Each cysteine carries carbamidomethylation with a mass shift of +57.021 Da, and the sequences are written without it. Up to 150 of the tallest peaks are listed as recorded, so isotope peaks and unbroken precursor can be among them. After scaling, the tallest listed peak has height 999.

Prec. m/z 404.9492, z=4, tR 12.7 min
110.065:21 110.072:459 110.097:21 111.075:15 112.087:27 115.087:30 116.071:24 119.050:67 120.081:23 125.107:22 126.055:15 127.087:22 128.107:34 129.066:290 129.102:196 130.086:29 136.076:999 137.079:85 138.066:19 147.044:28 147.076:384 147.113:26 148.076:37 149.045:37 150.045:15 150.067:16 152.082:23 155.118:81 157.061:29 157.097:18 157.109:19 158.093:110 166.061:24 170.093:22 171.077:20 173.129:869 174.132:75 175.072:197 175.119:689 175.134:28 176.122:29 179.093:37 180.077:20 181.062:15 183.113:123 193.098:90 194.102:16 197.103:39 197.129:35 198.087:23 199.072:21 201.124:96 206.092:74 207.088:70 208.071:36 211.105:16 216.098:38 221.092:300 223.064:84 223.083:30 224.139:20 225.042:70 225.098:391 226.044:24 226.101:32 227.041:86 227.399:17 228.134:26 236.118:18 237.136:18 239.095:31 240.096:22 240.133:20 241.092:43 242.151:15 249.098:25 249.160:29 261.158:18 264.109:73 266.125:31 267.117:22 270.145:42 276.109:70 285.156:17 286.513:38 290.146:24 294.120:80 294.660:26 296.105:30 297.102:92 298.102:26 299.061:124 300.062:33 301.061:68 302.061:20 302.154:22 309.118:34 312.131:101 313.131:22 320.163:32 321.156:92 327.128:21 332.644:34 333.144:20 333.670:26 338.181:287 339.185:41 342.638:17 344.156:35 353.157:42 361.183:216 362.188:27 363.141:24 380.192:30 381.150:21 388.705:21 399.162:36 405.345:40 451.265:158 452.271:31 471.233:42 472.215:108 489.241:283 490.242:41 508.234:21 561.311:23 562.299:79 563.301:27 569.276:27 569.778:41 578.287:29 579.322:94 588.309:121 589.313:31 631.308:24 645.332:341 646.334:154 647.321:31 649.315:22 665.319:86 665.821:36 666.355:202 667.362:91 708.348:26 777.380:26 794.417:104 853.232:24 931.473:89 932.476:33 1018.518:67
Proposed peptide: SSLSSHSHQSQIYR
Estimated confidence: 99%
Elemental formula: C67H105N23O24
Precursor mass error: -1.6 ppm
Bonds covered: 11 of 13
Protein: Protein transport protein Sec16A (SEC16A, O15027)
Protein's organism: Homo sapiens
Fragment assignments:
H immonium 110.07
H immonium M+1 111.08
R-NH3 immonium 112.09
Y immonium 136.08
Y immonium M+1 137.08
a2 147.08
b2-H2O 157.06
y1-H2O 157.11
y1-NH3 158.09
int(SL-CO) 173.13
int(SL-CO) M+1 174.13
b2 175.07
y1 175.12
y1 M+1 176.12
int(SL-H2O) 183.11
int(SH-CO) 197.10
int(QS-H2O) 198.09
int(SL) 201.12
int(SH-H2O) 207.09
int(QS) 216.10
int(SH) 225.10
int(SH) M+1 226.10
int(QI) 242.15
int(HQ) 266.13
b3-H2O 270.15
int(SSH-H2O) 294.12
int(SSH) 312.13
int(SSH) M+1 313.13
y2-NH3 321.16
y2 338.18
y2 M+1 339.19
int(QSQ) 344.16
int(SHQ) 353.16
y6-H2O²⁺ 388.71
int(SSHS) 399.16
y3 451.27
y3 M+1 452.27
y4-H2O 561.31
y4-NH3 562.30
y4-NH3 M+1 563.30
y9-H2O²⁺ 569.28
y9-NH3²⁺ 569.78
y9²⁺ 578.29
y4 579.32
b12-H2O²⁺ 631.31
y11²⁺ 665.32
y11²⁺ M+1 665.82
y5 666.36
y5 M+1 667.36
y6-NH3 777.38
y6 794.42
y7 931.47
y7 M+1 932.48
y8 1018.52

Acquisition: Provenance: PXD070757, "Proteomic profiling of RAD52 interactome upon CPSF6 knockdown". Sample species: Homo sapiens. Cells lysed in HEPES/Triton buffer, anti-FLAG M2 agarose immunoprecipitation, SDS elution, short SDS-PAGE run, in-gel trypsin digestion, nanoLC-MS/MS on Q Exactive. Enzymatic digestion was performed using trypsin. The fragmentation method was HCD, and the measurements were made on Q Exactive.